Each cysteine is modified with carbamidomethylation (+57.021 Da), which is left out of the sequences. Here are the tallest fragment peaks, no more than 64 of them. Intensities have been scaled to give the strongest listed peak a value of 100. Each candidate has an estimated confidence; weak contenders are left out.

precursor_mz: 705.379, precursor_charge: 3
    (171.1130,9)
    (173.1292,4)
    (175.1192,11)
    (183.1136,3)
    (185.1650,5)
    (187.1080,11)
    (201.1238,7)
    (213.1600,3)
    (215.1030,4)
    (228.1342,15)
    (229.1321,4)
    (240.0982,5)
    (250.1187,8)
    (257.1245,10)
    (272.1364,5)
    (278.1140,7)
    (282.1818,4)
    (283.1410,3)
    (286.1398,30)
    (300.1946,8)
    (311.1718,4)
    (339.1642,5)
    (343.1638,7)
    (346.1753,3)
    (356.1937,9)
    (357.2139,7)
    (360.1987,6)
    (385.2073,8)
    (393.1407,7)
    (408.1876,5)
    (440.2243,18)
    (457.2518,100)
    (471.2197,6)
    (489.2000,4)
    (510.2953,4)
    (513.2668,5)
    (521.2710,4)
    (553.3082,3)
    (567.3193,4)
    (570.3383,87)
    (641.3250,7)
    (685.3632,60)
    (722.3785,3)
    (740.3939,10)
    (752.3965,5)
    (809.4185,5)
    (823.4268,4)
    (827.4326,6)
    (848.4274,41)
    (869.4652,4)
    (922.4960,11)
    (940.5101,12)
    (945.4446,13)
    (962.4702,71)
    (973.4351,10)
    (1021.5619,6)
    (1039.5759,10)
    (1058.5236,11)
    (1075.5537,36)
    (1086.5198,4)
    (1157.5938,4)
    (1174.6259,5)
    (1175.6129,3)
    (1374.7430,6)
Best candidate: GIDVQQVSLVINYDLPANR - very strong
Modifications: none
Monoisotopic mass: 2113.1168 Da
Matched intensity: 92%
Bonds covered: 16 of 18
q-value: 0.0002
Species: Verticillium dahliae
Measured neutral mass: 2113.115 Da
Peak labels: 171.1130 -> b2, 173.1292 -> int. SL-CO, 175.1192 -> y1, 183.1136 -> int. SL-H2O, 185.1650 -> int. LV-CO, 187.1080 -> int. VS, 201.1238 -> int. SL, 213.1600 -> int. LV, 215.1030 -> int. DV, 228.1342 -> int. VQ, 229.1321 -> y4 2+, 250.1187 -> int. NY-CO, 257.1245 -> int. QQ, 272.1364 -> y2-NH3, 278.1140 -> int. NY, 282.1818 -> int. LPA, 283.1410 -> int. PAN, 286.1398 -> b3, 300.1946 -> int. VSL, 343.1638 -> int. DVQ, 356.1937 -> int. VQQ, 357.2139 -> a4, 360.1987 -> y3, 385.2073 -> b4, 393.1407 -> int. NYD, 440.2243 -> y4-NH3, 457.2518 -> y4, 471.2197 -> int. DVQQ, 513.2668 -> b5, 553.3082 -> y5-NH3, 570.3383 -> y5, 641.3250 -> b6, 685.3632 -> y6, 722.3785 -> b7-H2O, 740.3939 -> b7, 809.4185 -> b8-H2O, 827.4326 -> b8, 848.4274 -> y7, 922.4960 -> b9-H2O, 940.5101 -> b9, 945.4446 -> y8-NH3, 962.4702 -> y8, 1021.5619 -> b10-H2O, 1039.5759 -> b10, 1058.5236 -> y9-NH3, 1075.5537 -> y9, 1157.5938 -> y10-NH3, 1174.6259 -> y10, 1374.7430 -> y12

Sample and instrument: Sample: Verticillium dahliae JR2. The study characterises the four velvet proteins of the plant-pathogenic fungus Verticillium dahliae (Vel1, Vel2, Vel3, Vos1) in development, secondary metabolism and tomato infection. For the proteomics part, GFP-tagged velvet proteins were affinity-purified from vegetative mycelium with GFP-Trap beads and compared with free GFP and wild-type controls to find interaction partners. Proteins were digested with trypsin. Acquired on Q Exactive HF. Fragment m/z values are singly charged equivalents where a charge could be assigned, and as recorded otherwise.